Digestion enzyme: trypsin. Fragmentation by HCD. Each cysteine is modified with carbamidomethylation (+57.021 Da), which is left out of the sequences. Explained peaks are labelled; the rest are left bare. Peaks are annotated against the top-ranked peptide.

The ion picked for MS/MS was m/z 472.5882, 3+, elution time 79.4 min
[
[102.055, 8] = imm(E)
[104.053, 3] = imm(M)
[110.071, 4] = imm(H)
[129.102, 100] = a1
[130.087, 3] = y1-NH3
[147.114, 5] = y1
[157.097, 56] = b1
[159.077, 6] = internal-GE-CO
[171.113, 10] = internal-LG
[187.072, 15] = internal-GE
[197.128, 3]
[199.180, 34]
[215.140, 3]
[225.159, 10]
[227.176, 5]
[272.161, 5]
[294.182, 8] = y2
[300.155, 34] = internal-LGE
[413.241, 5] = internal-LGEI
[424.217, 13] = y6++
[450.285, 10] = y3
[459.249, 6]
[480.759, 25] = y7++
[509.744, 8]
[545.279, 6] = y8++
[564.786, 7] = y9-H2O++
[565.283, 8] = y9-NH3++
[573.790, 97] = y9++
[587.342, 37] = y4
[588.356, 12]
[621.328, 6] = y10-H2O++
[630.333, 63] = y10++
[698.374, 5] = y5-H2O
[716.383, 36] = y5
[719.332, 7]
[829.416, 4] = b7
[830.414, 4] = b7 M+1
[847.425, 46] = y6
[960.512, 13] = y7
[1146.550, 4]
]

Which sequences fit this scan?
[Carbamyl]-LLGEIMEHRFK - confident

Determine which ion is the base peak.
At m/z 129.102 the ion is a1, which denotes the first residue (L), charge 1+, minus CO.